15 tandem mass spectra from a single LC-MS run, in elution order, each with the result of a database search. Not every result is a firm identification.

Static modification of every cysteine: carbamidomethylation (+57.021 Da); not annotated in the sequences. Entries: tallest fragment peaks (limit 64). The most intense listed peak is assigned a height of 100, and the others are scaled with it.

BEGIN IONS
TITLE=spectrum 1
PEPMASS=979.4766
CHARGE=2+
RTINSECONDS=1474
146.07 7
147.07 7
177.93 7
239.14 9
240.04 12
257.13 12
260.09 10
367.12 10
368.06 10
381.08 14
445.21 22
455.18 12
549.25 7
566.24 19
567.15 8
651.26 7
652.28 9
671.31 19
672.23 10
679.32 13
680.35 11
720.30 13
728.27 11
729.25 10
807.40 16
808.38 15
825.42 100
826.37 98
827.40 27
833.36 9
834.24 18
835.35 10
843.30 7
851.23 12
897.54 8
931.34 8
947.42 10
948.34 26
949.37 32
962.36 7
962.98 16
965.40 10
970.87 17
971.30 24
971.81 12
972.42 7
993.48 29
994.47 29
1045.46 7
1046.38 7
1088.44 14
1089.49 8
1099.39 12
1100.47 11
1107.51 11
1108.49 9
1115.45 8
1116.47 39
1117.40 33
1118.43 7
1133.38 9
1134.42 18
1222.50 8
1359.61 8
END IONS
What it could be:
1. QQQQSHNNPAPGPEGQLK (confident, 99%)
Mass error: -0.8 ppm | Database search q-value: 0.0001 | Residues whose order the peaks leave open: Q3-N7, P9-A10, P13-E14, G15-Q16
Assigned peaks: 147.07 y1, 239.14 b2-18, 240.04 b2-17, 257.13 b2, 260.09 y2, 367.12 b3-18, 368.06 b3-17, 445.21 y4, 671.31 y6, 672.23 y6 M+1, 720.30 b6-17, 728.27 y7, 807.40 y8-18, 825.42 y8, 833.36 b7-18, 834.24 b7-17, 835.35 b7-17 M+1, 851.23 b7, 947.42 b8-18, 948.34 b8-17, 965.40 b8, 993.48 y10, 1045.46 b9-17, 1107.51 y11, 1108.49 y11 M+1, 1115.45 b10-18, 1116.47 b10-17, 1117.40 b10-17 M+1, 1133.38 b10

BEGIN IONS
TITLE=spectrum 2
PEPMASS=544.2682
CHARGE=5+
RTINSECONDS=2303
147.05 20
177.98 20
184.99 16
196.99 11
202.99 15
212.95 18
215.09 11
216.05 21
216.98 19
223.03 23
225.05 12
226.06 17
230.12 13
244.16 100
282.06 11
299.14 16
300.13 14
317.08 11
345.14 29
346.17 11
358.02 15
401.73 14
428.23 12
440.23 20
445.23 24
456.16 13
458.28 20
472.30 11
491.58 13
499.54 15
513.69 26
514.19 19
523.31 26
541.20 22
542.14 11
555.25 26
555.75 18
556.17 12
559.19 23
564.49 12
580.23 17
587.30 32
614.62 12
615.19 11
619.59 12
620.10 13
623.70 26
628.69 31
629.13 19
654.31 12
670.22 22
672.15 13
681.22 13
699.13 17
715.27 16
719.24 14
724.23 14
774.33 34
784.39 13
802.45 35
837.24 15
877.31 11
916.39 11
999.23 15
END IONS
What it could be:
1. KTSQLTDHSEETNSDELSKELTPK (confident, 99%)
Mass error: +0.3 ppm | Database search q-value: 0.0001 | Residues whose order the peaks leave open: K1-T2, L5-D7, H8-E10, T12-L17, S18-K19
Assigned peaks: 147.05 y1, 230.12 b2, 244.16 y2, 299.14 b3-18, 317.08 b3, 345.14 y3, 401.73 y7(2+), 428.23 b4-17, 440.23 y4-18, 445.23 b4, 458.28 y4, 564.49 b10(2+), 587.30 y5, 628.69 b11(2+), 774.33 b7, 784.39 y7-18, 802.45 y7

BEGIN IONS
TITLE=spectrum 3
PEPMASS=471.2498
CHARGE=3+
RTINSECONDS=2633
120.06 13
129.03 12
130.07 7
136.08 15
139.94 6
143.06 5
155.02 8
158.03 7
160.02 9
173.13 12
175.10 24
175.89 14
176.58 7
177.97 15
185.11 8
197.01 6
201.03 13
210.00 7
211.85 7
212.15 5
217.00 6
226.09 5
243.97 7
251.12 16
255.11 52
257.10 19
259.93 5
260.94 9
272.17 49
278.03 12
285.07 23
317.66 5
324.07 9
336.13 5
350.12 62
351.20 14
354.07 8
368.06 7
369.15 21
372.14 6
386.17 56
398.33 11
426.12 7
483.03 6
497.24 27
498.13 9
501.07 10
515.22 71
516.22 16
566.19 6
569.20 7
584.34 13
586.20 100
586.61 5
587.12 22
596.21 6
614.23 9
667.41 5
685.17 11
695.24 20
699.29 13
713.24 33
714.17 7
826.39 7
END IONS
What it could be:
1. VLHFSEIAENPR (confident, 99%)
Mass error: +1.4 ppm | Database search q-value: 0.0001 | Residues whose order the peaks leave open: V1-F4
Assigned peaks: 120.06 immonium F, 158.03 y1-17, 175.10 y1, 185.11 a2, 255.11 y2-17, 272.17 y2, 350.12 y6(2+) or b3, 369.15 y3-17, 386.17 y3, 497.24 b4, 498.13 b4 M+1, 515.22 y4, 516.22 y4 M+1, 566.19 b5-18, 569.20 y5-17, 584.34 b5, 586.20 y5, 699.29 y6, 713.24 b6, 714.17 b6 M+1, 826.39 b7

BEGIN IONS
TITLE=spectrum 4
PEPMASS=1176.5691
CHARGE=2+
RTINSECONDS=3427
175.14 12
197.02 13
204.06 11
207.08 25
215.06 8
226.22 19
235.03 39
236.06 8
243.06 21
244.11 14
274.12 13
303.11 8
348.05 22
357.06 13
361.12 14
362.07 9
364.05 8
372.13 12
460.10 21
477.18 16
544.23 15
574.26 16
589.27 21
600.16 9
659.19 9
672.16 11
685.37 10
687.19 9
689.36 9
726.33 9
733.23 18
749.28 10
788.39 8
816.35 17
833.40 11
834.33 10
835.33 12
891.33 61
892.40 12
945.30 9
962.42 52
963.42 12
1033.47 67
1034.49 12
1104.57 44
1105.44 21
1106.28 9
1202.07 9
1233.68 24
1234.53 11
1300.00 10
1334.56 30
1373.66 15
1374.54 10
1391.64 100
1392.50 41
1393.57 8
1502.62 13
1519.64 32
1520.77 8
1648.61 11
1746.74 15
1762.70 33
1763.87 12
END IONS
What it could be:
1. SFLEINEQGTEAAAGTGSEVSVR (confident, 99%)
Mass error: -0.2 ppm | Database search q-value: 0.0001 | Residues whose order the peaks leave open: S1-F2, G17-S18, E19-V20
Assigned peaks: 175.14 y1, 207.08 a2, 235.03 b2, 274.12 y2, 348.05 b3, 361.12 y3, 460.10 y4 or b4-17, 477.18 b4, 589.27 y5, 687.19 b6-17, 733.23 y7, 816.35 b7-17 or y8-18, 833.40 b7, 834.33 y8, 891.33 y9, 892.40 y9 M+1, 945.30 y10-17, 962.42 y10, 963.42 y10 M+1, 1033.47 y11, 1034.49 y11 M+1, 1104.57 y12, 1105.44 y12 M+1, 1233.68 y13, 1234.53 y13 M+1, 1334.56 y14, 1373.66 y15-18 or b13-17, 1391.64 y15, 1392.50 y15 M+1, 1502.62 y16-17, 1519.64 y16, 1520.77 y16 M+1, 1648.61 y17, 1746.74 b18-17, 1762.70 y18, 1763.87 y18 M+1

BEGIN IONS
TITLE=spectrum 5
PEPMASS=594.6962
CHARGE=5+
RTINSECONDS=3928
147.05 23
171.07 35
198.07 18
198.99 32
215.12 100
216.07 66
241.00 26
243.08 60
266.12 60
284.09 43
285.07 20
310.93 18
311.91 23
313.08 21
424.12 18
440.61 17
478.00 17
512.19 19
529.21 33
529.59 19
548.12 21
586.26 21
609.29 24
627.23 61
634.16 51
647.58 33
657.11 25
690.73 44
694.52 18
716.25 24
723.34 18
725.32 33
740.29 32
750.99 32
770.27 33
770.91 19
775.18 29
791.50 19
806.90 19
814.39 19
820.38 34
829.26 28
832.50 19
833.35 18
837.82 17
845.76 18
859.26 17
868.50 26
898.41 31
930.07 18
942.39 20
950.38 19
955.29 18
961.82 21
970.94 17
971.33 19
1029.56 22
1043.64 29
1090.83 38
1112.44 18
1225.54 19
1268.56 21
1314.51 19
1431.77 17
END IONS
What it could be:
1. IESQENSKLSQEFHSLEDKLDLDHK (confident, 99%)
Mass error: +1.1 ppm | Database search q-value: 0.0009 | Residues whose order the peaks leave open: I1-E2, S3-L9, S10-F13, E17-D18, L22-D23
Assigned peaks: 147.05 y1, 215.12 a2, 243.08 b2, 266.12 y2-18, 284.09 y2, 512.19 y4, 609.29 y5-18, 627.23 y5, 647.58 y16(3+), 716.25 y12-18(2+), 723.34 y6-17, 725.32 y12(2+), 740.29 y6, 770.27 b7-18, 820.38 b21(3+) or b14-18(2+), 829.26 b14(2+), 868.50 y7, 898.41 b8-18, 971.33 y16(2+), 1029.56 b9, 1112.44 y9, 1225.54 y10

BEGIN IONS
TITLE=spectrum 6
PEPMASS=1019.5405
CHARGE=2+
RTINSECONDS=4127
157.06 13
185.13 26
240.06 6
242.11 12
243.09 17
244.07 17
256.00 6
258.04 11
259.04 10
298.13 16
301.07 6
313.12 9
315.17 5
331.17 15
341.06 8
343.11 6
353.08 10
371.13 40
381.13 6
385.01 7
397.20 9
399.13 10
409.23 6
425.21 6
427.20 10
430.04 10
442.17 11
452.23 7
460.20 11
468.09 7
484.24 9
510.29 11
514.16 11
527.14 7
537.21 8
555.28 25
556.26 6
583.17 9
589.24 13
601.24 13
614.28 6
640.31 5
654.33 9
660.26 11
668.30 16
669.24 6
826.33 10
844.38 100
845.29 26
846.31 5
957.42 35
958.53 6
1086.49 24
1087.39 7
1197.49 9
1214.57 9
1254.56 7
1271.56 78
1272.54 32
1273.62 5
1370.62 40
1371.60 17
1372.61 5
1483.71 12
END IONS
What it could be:
1. AILEQLVGQELPSAEESPK (confident, 99%)
Mass error: +1.7 ppm | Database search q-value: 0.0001 | Residues whose order the peaks leave open: A1-I2, P12-S13, S17-K19
Assigned peaks: 157.06 a2, 185.13 b2, 298.13 b3, 313.12 y3-18, 331.17 y3, 399.13 a4, 409.23 b4-18, 427.20 b4, 442.17 y4-18, 460.20 y4, 527.14 a5, 537.21 b5-18, 555.28 b5, 556.26 b5 M+1, 589.24 y5, 640.31 a6, 660.26 y6, 668.30 b6, 669.24 b6 M+1, 826.33 y8-18, 844.38 y8, 845.29 y8 M+1, 957.42 y9, 958.53 y9 M+1, 1086.49 y10, 1087.39 y10 M+1, 1197.49 y11-17, 1214.57 y11, 1254.56 y12-17, 1271.56 y12, 1272.54 y12 M+1, 1370.62 y13, 1371.60 y13 M+1, 1483.71 y14

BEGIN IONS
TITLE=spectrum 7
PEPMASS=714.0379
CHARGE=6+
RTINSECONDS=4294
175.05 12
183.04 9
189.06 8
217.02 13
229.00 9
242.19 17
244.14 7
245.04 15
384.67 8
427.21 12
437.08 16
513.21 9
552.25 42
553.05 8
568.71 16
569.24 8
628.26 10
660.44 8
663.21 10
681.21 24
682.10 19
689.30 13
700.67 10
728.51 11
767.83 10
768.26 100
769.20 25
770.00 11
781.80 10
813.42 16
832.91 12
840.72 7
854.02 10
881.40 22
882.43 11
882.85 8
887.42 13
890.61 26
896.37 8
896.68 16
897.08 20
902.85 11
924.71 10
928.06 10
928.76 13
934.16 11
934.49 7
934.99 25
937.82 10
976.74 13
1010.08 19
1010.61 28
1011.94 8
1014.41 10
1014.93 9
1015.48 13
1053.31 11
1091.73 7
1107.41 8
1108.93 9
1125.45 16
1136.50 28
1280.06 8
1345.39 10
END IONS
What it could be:
1. LKPATDKDGKPLLPEAEEKPKPLSESELIDELSEDFDR (probable, 90%)
Mass error: +1.0 ppm | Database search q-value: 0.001 | Residues whose order the peaks leave open: L1-K2, P3-L13, P14-S26, E27-I29, D30-E31, F36-D37
Assigned peaks: 175.05 y1, 242.19 b2, 384.67 y6(2+), 437.08 y3, 552.25 y4, 553.05 y4 M+1, 663.21 y5-18, 681.21 y5, 689.30 b13(2+), 768.26 y6, 769.20 y6 M+1, 881.40 y7, 882.43 y7 M+1, 934.16 b26(3+), 1107.41 y9-18, 1125.45 y9

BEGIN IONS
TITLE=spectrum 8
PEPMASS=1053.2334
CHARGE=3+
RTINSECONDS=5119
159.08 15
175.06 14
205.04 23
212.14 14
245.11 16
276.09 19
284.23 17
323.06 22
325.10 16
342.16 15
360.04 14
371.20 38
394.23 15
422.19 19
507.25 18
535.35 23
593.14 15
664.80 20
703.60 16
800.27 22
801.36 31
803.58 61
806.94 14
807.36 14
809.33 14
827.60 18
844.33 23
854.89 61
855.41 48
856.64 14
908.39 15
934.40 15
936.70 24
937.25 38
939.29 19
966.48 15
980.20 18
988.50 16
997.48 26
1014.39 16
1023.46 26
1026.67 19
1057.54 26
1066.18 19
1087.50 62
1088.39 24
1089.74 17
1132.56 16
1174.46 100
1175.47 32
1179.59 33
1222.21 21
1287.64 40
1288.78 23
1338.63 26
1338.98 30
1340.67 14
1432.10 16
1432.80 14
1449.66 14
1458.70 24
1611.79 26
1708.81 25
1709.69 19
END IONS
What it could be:
1. SVFKPFIFGVGAAQPPQVLSPTFGAQDPVR (probable, 90%)
Mass error: +0.7 ppm | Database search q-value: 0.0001 | Residues whose order the peaks leave open: S1-F8, V10-G11, A12-Q14, P16-V18, P21-D27, P28-V29
Assigned peaks: 159.08 a2, 175.06 y1, 371.20 y3, 801.36 b7-18, 854.89 y16(2+), 966.48 b8, 1023.46 b9, 1087.50 y10, 1088.39 y10 M+1, 1174.46 y11, 1175.47 y11 M+1, 1179.59 b11, 1287.64 y12, 1288.78 y12 M+1, 1432.80 b14-17, 1449.66 b14, 1611.79 y15, 1708.81 y16, 1709.69 y16 M+1

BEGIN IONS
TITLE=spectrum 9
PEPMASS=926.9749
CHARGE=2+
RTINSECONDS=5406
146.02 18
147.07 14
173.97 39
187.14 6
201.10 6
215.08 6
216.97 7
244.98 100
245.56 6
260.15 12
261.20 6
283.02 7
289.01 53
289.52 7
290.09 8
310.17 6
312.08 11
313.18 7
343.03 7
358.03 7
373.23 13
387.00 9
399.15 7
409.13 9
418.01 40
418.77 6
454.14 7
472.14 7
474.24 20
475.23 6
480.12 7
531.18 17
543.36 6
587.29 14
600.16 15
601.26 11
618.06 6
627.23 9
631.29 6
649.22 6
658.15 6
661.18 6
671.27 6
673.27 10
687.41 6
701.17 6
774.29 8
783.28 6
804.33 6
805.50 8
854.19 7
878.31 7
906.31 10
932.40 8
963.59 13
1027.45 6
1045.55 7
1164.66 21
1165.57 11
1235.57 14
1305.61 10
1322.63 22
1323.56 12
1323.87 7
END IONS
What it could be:
1. [Acetyl]-MDELSASNGTFALTLLK (confident, 99%)
Mass error: +3.5 ppm | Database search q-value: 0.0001 | Residues whose order the peaks leave open: S7-N8, G9-T10, F11-A12
Assigned peaks: 146.02 a1, 147.07 y1, 173.97 b1, 260.15 y2, 289.01 b2, 373.23 y3, 418.01 b3, 474.24 y4, 475.23 y4 M+1, 531.18 b4, 587.29 y5, 600.16 b5-18, 661.18 a6, 671.27 b6-18, 805.50 y7, 963.59 y9, 1164.66 y11, 1165.57 y11 M+1, 1235.57 y12, 1305.61 y13-17, 1322.63 y13, 1323.56 y13 M+1

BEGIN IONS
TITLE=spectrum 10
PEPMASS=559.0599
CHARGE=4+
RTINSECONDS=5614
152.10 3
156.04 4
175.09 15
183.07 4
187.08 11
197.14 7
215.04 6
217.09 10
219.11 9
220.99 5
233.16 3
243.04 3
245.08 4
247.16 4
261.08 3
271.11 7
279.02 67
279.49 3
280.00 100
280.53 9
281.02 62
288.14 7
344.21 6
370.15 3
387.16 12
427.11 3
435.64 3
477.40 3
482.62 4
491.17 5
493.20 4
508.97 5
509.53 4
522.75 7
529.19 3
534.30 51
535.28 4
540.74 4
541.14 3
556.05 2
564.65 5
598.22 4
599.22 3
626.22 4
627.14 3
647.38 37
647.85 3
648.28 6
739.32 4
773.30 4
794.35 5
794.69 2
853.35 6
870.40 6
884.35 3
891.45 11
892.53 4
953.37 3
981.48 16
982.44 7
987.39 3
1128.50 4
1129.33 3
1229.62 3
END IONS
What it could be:
1. LTFPLDYHLNQPFIFVLR (probable, 85%)
2. LTFPLDYHLNQPFLFVLR (unlikely, 15%)
The I/L forms fit the peaks equally well.
Mass error: +0.4 ppm | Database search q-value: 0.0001 | Residues whose order the peaks leave open: L1-T2, F3-H8, L9-Q11, P12-F13
Assigned peaks under the best match: 175.09 y1, 187.08 a2, 197.14 b2-18, 215.04 b2, 271.11 y2-17, 288.14 y2, 370.15 y3-17, 387.16 y3, 534.30 y4, 535.28 y4 M+1, 647.38 y5, 891.45 y7, 892.53 y7 M+1, 987.39 b8, 1229.62 y10-17

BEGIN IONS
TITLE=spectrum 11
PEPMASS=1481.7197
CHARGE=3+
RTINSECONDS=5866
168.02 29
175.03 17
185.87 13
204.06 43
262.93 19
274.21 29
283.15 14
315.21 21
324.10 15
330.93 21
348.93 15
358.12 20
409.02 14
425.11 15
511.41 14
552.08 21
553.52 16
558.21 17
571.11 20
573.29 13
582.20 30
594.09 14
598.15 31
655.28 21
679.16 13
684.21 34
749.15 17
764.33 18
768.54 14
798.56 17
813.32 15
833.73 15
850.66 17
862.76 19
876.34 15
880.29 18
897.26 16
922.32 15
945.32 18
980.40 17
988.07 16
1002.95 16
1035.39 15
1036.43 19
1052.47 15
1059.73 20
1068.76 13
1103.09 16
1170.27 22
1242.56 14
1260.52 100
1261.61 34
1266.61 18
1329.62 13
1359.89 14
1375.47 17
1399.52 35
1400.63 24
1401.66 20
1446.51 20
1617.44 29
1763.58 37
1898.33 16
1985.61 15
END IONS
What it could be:
1. VGWLVEWHDYNPVEYTAVSVLAGPQWADPQINESNFSPK (probable, 90%)
Mass error: +2.0 ppm | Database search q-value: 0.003 | Residues whose order the peaks leave open: V1-E6, W7-N11, P12-V13, Y15-W26, N32-E33, S34-F36, S37-K39
Assigned peaks: 330.93 y3, 582.20 y10(2+), 679.16 y6, 684.21 b6, 798.56 b13(2+), 862.76 b14(2+), 922.32 y8, 1035.39 y9, 1242.56 y11-18, 1260.52 y11, 1261.61 y11 M+1, 1359.89 y25(2+), 1375.47 y12, 1399.52 b11, 1400.63 b11 M+1, 1446.51 y13

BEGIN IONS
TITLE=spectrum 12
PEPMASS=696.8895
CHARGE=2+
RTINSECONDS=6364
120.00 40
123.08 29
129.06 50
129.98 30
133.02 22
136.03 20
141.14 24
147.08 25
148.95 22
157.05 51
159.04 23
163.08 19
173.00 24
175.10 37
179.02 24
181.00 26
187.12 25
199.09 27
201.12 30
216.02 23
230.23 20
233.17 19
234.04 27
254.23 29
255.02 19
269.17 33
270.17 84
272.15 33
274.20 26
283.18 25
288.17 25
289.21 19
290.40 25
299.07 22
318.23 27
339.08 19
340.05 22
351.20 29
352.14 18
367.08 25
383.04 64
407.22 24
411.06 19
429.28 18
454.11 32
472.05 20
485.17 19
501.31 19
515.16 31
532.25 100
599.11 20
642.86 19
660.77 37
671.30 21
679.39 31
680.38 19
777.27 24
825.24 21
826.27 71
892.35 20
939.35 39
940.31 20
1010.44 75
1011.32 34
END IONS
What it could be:
1. RLALEDLQAAHR (possible, 45%)
2. GAPGGGGRRPGAARR (unlikely, 10%)
Different peptides fit this precursor.
Assigned peaks under the best match: 129.06 a1, 157.05 y1-18, 175.10 y1, 270.17 b2, 383.04 y3, 454.11 y4 or b4, 939.35 y8, 940.31 y8 M+1, 1010.44 b9, 1011.32 b9 M+1

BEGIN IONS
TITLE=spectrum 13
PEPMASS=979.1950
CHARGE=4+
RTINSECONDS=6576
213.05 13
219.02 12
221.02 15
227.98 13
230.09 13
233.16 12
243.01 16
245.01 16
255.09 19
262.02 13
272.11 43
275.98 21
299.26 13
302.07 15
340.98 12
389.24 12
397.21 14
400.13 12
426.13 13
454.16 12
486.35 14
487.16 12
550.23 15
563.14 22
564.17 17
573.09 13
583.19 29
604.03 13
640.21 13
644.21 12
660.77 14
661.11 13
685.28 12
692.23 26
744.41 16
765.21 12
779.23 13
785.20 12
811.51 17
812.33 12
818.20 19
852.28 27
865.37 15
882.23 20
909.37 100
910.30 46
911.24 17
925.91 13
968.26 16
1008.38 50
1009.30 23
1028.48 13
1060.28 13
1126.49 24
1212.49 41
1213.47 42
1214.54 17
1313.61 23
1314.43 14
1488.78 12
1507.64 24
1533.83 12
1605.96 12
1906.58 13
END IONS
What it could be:
1. GEPDSPGELNFSYLFQLLEDEGYTGFVGCEYQPR (probable, 90%)
Mass error: +1.1 ppm | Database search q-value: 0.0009 | Residues whose order the peaks leave open: G1-P6, E8-L9, N10-L18, E19-Y23, G25-F26, P33-R34
Assigned peaks: 255.09 y2-17, 272.11 y2, 400.13 y3, 563.14 y4, 583.19 b6, 640.21 b7, 692.23 y5, 852.28 y6, 882.23 b9, 909.37 y7, 910.30 y7 M+1, 1008.38 y8, 1009.30 y8 M+1, 1126.49 b20(2+) or b11-17, 1212.49 y10, 1213.47 b12-17, 1214.54 b12-17 M+1, 1313.61 y11, 1314.43 y11 M+1, 1507.64 y25-18(2+), 1906.58 y16

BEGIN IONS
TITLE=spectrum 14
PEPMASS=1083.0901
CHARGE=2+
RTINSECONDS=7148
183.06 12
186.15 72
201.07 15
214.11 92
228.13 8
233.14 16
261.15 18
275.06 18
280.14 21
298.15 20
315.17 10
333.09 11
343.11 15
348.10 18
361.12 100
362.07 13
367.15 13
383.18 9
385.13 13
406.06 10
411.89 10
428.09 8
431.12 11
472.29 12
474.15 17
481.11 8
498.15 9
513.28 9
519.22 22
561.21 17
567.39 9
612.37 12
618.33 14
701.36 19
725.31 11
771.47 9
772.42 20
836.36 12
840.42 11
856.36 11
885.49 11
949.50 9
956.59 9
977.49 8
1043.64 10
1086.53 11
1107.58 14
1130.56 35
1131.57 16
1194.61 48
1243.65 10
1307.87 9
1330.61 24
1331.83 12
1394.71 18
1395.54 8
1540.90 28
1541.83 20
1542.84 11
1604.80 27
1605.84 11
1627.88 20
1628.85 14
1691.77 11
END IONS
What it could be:
1. NVFISPLSISSALAM[Oxidation]VLMGAK (possible, 50%)
2. NVFISPLSLSSALAM[Oxidation]VLMGAK (possible, 50%)
The I/L forms fit the peaks equally well.
Assigned peaks under the best match: 186.15 a2, 201.07 y2-17, 214.11 b2, 275.06 y3, 333.09 a3, 343.11 b3-18, 361.12 b3, 362.07 b3 M+1, 406.06 y4, 474.15 b4, 519.22 y5, 561.21 b5, 618.33 y6, 771.47 b7, 836.36 y8, 840.42 b8-18, 949.50 y9, 1107.58 y11, 1194.61 y12, 1394.71 y14, 1395.54 y14 M+1, 1604.80 y16, 1605.84 y16 M+1, 1691.77 y17

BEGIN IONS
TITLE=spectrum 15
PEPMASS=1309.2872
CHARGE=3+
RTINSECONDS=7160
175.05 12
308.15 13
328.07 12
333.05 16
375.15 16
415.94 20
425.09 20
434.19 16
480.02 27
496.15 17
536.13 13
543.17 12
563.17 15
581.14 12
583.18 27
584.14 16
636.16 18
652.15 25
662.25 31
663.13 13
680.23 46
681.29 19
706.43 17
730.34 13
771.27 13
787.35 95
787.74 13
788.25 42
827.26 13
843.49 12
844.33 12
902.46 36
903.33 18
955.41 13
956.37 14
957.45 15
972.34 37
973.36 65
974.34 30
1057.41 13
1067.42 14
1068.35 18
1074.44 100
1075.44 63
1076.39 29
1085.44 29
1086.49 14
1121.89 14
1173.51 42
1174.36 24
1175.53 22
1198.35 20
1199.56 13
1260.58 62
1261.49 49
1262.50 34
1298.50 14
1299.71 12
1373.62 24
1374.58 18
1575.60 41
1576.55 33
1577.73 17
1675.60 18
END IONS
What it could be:
1. FCGDTVPGSITSEGNELLVQFVSDLSVTADGFSASYR (probable, 90%)
Mass error: +0.9 ppm | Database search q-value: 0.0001 | Residues whose order the peaks leave open: F1-C2, G3-D4, P7-V22, S23-D24, S35-Y36
Assigned peaks: 175.05 y1, 308.15 b2, 425.09 y3, 480.02 b4, 496.15 y4, 563.17 b5-18, 581.14 b5, 583.18 y5, 662.25 b6-18, 663.13 b6-18 M+1, 680.23 b6, 681.29 b6 M+1, 730.34 y6, 787.35 y7, 902.46 y8, 955.41 y9-18, 956.37 y9-17, 973.36 y9, 974.34 y9 M+1, 1057.41 y10-17, 1074.44 y10, 1075.44 y10 M+1, 1173.51 y11, 1174.36 y11 M+1, 1260.58 y12, 1261.49 y12 M+1, 1373.62 y13, 1374.58 y13 M+1, 1575.60 y15, 1576.55 y15 M+1

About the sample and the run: Digestion of the proteins employed trypsin. Fragmentation used: HCD. MS2 resolution: low (0.5 m/z tolerance).